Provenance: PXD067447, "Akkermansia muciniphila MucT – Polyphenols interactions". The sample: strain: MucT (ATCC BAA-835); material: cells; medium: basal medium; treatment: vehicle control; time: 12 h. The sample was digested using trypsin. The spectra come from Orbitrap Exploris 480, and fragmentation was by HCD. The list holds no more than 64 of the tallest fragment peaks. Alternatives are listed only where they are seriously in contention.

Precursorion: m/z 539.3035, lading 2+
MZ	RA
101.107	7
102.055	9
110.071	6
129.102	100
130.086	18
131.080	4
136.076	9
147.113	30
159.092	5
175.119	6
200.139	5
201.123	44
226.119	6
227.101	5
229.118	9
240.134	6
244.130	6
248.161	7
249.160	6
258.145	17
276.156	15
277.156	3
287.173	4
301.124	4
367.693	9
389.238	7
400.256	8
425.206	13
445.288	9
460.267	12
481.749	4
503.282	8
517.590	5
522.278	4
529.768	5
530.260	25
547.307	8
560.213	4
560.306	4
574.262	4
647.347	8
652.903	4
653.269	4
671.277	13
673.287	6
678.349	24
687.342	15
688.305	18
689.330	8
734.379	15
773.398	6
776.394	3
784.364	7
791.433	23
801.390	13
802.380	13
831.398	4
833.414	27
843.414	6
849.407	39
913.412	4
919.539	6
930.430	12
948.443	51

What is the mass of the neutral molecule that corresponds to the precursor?
With 1.00728 as the proton mass, (m/z − 1.00728) × 2 = 1076.592 Da.

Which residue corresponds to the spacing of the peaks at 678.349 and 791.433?
Spacing 113.084 -> leucine or isoleucine (L/I), residue mass 113.084.

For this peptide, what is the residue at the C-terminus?
Residue: lysine (K).

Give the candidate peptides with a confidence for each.
* SAKIMGEITK	confident

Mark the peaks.
129.102 y1-18 | 147.113 y1 | 678.349 y6 | 791.433 y7 | 130.086 y1-17 | 460.267 y8^2 | 102.055 imm(E) | 400.256 b4 | 547.307 y5 | 101.107 imm(K) | 248.161 y2 | 131.080 a2 | 287.173 b3
Probable co-eluting peptide: KDGSWNIEK, 2+, precursor 538.77. Ions: 244.130 b2 | 276.156 y2 | 389.238 y3 | 503.282 y4 | 574.262 b5 | 688.305 b6 | 776.394 y6 | 801.390 b7 | 833.414 y7 | 930.430 b8 | 948.443 y8